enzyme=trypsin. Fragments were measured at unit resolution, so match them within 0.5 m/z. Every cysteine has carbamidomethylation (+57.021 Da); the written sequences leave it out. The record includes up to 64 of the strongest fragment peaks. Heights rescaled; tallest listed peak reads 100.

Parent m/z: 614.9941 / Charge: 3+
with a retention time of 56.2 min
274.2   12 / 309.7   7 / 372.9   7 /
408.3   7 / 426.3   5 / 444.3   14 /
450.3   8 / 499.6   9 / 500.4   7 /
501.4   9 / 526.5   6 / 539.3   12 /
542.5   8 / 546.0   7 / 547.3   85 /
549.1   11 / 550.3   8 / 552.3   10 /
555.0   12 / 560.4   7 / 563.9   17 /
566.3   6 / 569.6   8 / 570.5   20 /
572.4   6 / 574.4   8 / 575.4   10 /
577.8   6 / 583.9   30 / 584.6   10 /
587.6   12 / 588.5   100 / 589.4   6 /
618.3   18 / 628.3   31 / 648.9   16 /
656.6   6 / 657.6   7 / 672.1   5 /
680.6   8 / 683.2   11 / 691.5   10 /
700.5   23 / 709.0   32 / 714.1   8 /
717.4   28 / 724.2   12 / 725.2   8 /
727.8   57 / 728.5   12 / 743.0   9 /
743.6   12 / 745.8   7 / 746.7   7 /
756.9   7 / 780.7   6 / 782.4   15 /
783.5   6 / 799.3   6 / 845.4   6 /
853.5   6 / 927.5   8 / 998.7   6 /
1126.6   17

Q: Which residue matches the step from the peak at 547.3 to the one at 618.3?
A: Gap: 71.0 | Match: alanine (A) | Residue mass: 71.0

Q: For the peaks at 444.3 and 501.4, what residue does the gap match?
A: A gap of 57.1 fits glycine (G), residue mass 57.0.

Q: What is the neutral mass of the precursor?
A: With 1.00728 as the proton mass, (m/z − 1.00728) × 3 = 1841.960 Da.

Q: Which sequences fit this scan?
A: AASTLGSPLEAQVAPGFAR, 99%

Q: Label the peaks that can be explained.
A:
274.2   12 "y5^2" / 309.7   7 "y6^2" / 372.9   7 "unknown" /
408.3   7 "unknown" / 426.3   5 "b5-18" / 444.3   14 "b5" /
450.3   8 "unknown" / 499.6   9 "unknown" / 500.4   7 "unknown" /
501.4   9 "b6" / 526.5   6 "unknown" / 539.3   12 "unknown" /
542.5   8 "unknown" / 546.0   7 "unknown" / 547.3   85 "y5" /
549.1   11 "unknown" / 550.3   8 "unknown" / 552.3   10 "unknown" /
555.0   12 "b12-18^2" / 560.4   7 "a7" / 563.9   17 "b12^2" /
566.3   6 "unknown" / 569.6   8 "unknown" / 570.5   20 "unknown" /
572.4   6 "unknown" / 574.4   8 "unknown" / 575.4   10 "unknown" /
577.8   6 "unknown" / 583.9   30 "unknown" / 584.6   10 "unknown" /
587.6   12 "unknown" / 588.5   100 "b7" / 589.4   6 "b7 13C" /
618.3   18 "y6" / 628.3   31 "y12^2" / 648.9   16 "b14^2" /
656.6   6 "unknown" / 657.6   7 "unknown" / 672.1   5 "y13^2" /
680.6   8 "unknown" / 683.2   11 "unknown" / 691.5   10 "y14-18^2" /
700.5   23 "y14^2 or y7-17" / 709.0   32 "unknown" / 714.1   8 "unknown" /
717.4   28 "y7" / 724.2   12 "unknown" / 725.2   8 "unknown" /
727.8   57 "unknown" / 728.5   12 "unknown" / 743.0   9 "unknown" /
743.6   12 "unknown" / 745.8   7 "unknown" / 746.7   7 "unknown" /
756.9   7 "y15^2" / 780.7   6 "unknown" / 782.4   15 "unknown" /
783.5   6 "unknown" / 799.3   6 "unknown" / 845.4   6 "y8" /
853.5   6 "unknown" / 927.5   8 "b10" / 998.7   6 "b11" /
1126.6   17 "b12"

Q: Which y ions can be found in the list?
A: y5, y6, y7, y8, y12, y13 and y15.

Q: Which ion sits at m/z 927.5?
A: The peak at m/z 927.5 comes from b10, that is, the first 10 residues (AASTLGSPLE), charge 1+.

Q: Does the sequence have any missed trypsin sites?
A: None.

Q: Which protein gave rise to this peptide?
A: Brain-enriched guanylate kinase-associated protein (Begain, Q68EF6, Mus musculus), residues 351 to 369.